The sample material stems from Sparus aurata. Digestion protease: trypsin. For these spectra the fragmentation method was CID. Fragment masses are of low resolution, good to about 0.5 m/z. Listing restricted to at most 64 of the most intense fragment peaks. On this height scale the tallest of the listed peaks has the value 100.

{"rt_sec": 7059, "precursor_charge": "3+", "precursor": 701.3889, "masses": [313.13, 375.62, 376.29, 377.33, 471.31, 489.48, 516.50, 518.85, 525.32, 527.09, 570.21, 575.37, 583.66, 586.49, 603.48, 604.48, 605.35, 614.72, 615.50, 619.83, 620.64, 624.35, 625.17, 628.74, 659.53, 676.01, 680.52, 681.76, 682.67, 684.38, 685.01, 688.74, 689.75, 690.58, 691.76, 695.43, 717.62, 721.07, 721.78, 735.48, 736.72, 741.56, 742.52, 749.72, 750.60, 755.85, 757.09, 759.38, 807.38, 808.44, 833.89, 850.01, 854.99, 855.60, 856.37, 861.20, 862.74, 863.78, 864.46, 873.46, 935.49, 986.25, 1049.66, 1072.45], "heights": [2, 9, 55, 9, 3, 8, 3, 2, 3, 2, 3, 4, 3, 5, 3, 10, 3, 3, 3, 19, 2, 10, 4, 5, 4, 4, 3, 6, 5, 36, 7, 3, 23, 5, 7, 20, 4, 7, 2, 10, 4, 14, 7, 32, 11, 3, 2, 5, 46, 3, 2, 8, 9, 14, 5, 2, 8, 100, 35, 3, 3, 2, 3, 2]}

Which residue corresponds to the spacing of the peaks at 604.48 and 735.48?
The spacing of 131.00 matches methionine (M), whose residue mass is 131.04.

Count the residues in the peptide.
15 amino acid residues.

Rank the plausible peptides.
1. (tmt)-VEGIINPTNAEMDLK(tmt) [99%]

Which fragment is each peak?
y1 (376.29) | y2 (489.48) | y3 (604.48) | y4 (735.48) | y5 (864.46) | y6 (935.49) | y7 (1049.66) | y7++ (525.32) | y9++ (624.35) | b5 (741.56) | b6 (855.60) | b10++ (619.83) | b11++ (684.38) | b12++ (749.72) | b13++ (807.38) | b14++ (863.78) | y3-H2O (586.49) | b14-H2O++ (854.99) | precursor-H2O+++ (695.43) | y1 isotope (377.33) | y3 isotope (605.35) | b5 isotope (742.52)

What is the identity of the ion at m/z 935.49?
The peak at m/z 935.49 is the ion y6, which here means the last 6 residues (AEMDLK), charge 1+.

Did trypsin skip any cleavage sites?
No, none.

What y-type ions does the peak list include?
y1, y2, y3, y4, y5, y6, y7 and y9.